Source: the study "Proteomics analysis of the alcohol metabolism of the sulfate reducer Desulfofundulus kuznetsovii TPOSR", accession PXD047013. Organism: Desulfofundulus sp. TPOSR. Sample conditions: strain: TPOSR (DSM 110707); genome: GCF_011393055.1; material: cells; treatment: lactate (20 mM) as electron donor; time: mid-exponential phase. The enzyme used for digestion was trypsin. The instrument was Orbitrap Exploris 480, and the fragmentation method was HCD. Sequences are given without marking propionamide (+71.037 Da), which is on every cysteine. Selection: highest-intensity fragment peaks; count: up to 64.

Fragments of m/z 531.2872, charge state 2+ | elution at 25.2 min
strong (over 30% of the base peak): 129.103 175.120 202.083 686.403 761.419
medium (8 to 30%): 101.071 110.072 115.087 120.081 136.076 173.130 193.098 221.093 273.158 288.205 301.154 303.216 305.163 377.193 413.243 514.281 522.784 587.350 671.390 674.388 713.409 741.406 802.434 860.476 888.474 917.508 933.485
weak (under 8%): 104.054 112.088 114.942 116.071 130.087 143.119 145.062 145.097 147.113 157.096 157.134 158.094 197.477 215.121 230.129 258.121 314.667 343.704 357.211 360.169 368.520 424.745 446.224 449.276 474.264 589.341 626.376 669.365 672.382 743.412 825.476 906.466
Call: SGGVSSLADLR
Probability: 99%
Competing matches: n/a
Chemical formula: C43H76N14O17
Calculated mass: 1060.5513 Da
Mass error: +8.1 ppm
Matched intensity: 39%
Cleavages seen: 8 of 10
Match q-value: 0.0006
Cleavage: one end was not made by the enzyme
Peaks accounted for:
  761.42 y7
  202.08 b3
  175.12 y1
  674.39 y6
  288.21 y2
  860.48 y8
  273.16 a4
  587.35 y5
  413.24 int. LADL
  917.51 y9
  301.15 b4
  145.06 b2
  743.41 y7-H2O
  474.26 y4
  112.09 R-NH3 immonium
  158.09 y1-NH3